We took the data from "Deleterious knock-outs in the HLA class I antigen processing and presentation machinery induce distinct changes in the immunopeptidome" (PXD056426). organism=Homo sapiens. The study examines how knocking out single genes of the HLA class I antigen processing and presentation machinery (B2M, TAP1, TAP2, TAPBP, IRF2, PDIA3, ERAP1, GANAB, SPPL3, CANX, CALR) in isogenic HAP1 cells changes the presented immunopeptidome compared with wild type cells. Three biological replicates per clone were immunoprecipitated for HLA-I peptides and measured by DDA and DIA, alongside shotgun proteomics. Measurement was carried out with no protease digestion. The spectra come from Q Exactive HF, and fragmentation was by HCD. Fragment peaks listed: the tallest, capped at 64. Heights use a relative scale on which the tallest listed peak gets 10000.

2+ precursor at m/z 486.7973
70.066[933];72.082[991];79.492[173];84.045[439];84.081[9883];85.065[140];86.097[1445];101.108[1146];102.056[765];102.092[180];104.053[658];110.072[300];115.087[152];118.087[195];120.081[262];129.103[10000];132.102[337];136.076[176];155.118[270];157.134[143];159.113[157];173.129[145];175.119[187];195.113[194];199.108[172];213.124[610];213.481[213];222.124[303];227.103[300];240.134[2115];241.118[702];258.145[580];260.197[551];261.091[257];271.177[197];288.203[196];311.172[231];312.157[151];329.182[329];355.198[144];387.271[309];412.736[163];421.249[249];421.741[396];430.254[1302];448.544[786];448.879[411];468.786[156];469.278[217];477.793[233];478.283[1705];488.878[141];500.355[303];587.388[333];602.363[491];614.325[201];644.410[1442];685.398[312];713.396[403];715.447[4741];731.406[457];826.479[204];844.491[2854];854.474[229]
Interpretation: KEAGSIVRL (confidence 0.99)
Share of listed intensity explained: 59%; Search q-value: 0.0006; Precursor neutral mass: 971.580 Da; Order taken from the database: none
Peak assignments:
84.081 immonium K-NH3
715.447 y7
844.491 y8
240.134 b2-H2O
478.283 precursor-NH3++
86.097 immonium L/I
644.410 y6
101.108 a1
72.082 immonium V
102.056 immonium E
241.118 b2-NH3
258.145 b2
84.045 immonium E-H2O
132.102 y1
587.388 y5
329.182 b3
387.271 y3
500.355 y4
421.249 b8++
477.793 precursor-H2O++
311.172 b3-H2O
826.479 y8-H2O
271.177 y2-NH3
288.203 y2
412.736 b8-NH3++
312.157 b3-NH3